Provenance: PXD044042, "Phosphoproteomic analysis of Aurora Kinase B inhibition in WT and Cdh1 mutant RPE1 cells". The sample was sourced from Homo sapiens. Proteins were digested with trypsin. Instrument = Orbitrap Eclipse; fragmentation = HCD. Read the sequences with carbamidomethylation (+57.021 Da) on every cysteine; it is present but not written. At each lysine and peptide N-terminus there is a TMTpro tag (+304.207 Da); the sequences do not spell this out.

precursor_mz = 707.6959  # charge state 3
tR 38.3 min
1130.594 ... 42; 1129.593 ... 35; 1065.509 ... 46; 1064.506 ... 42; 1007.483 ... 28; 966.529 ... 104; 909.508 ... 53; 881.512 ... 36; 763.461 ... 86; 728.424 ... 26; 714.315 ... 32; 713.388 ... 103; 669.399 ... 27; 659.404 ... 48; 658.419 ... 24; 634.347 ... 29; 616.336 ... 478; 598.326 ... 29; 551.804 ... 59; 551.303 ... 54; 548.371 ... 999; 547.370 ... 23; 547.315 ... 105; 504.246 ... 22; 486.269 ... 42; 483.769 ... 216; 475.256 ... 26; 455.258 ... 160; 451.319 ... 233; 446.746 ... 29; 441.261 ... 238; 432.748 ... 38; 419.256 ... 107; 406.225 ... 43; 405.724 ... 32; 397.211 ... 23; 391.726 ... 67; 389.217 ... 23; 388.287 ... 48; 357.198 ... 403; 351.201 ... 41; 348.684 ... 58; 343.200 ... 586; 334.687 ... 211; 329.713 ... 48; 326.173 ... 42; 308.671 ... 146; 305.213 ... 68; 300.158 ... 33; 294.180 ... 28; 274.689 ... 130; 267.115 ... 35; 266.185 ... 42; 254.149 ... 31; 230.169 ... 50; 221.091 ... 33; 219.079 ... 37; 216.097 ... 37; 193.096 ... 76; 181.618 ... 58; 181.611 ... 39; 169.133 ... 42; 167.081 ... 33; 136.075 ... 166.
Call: NQS[Phospho]PPVGYMSQPK
ID confidence: firm, 99%
Modifications: phosphorylation on S3
Elemental formula: C78[13C]14H148N19[15N]4O29PS
Monoisotopic mass: 2120.0623 Da
Mass error: +1.7 ppm
Explained intensity: 51%
Bond coverage: 8 of 12
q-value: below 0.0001
Precursor neutral mass: 2120.066 Da
Order not fixed by the main ion series: P4-V6, Y8-M9, S10-Q11
Assigned peaks:
1130.594 ... 42 <b8-98 13C>; 1129.593 ... 35 <b8-98>; 1065.509 ... 46 <b7 13C>; 1064.506 ... 42 <b7>; 1007.483 ... 28 <b6>; 966.529 ... 104 <b7-98>; 909.508 ... 53 <b6-98>; 881.512 ... 36 <n/a>; 763.461 ... 86 <y4>; 728.424 ... 26 <n/a>; 714.315 ... 32 <b3>; 713.388 ... 103 <b4-98>; 669.399 ... 27 <n/a>; 659.404 ... 48 <y3-17>; 658.419 ... 24 <y3-18>; 634.347 ... 29 <n/a>; 616.336 ... 478 <b3-98>; 598.326 ... 29 <y8-18^2+>; 551.804 ... 59 <n/a>; 551.303 ... 54 <n/a>; 548.371 ... 999 <y2>; 547.370 ... 23 <n/a>; 547.315 ... 105 <b2>; 504.246 ... 22 <n/a>; 486.269 ... 42 <n/a>; 483.769 ... 216 <n/a>; 475.256 ... 26 <n/a>; 455.258 ... 160 <n/a>; 451.319 ... 233 <y1>; 446.746 ... 29 <n/a>; 441.261 ... 238 <n/a>; 432.748 ... 38 <n/a>; 419.256 ... 107 <b1>; 406.225 ... 43 <n/a>; 405.724 ... 32 <n/a>; 397.211 ... 23 <n/a>; 391.726 ... 67 <n/a>; 389.217 ... 23 <n/a>; 388.287 ... 48 <n/a>; 357.198 ... 403 <n/a>; 351.201 ... 41 <PPVG internal>; 348.684 ... 58 <n/a>; 343.200 ... 586 <n/a>; 334.687 ... 211 <n/a>; 329.713 ... 48 <n/a>; 326.173 ... 42 <n/a>; 308.671 ... 146 <n/a>; 305.213 ... 68 <intact tag>; 300.158 ... 33 <n/a>; 294.180 ... 28 <PPV internal>; 274.689 ... 130 <y2^2+>; 267.115 ... 35 <n/a>; 266.185 ... 42 <n/a>; 254.149 ... 31 <PVG internal>; 230.169 ... 50 <n/a>; 221.091 ... 33 <GY internal>; 219.079 ... 37 <MS internal>; 216.097 ... 37 <SQ internal>; 193.096 ... 76 <GY-28 internal>; 181.618 ... 58 <n/a>; 181.611 ... 39 <n/a>; 169.133 ... 42 <n/a>; 167.081 ... 33 <n/a>; 136.075 ... 166 <Y immonium>.